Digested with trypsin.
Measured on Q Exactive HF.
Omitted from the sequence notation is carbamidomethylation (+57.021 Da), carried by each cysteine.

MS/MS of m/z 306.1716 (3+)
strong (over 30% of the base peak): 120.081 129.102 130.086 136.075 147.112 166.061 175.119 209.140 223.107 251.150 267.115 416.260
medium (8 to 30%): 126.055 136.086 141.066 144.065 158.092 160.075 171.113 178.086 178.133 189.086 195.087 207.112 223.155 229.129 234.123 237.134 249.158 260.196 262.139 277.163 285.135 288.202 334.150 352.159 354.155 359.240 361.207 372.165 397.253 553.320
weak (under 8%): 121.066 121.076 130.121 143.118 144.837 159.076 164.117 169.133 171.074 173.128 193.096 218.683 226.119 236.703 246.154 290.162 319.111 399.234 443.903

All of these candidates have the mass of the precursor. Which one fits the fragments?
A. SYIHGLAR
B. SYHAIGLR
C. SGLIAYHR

Option: A; peptide: SYIHGLAR. For the b and y ions, the match counts are 6 for A, 2 for B and 1 for C.

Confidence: high, 99%
Ion assignments: imm Y at 136.075; y1-NH3 at 158.092; y1 at 175.119; a2 at 223.107; y2-NH3 at 229.129; y2 at 246.154; y5++ at 277.163; y3 at 359.240; y4-NH3 at 399.234; y4 at 416.260; y5 at 553.320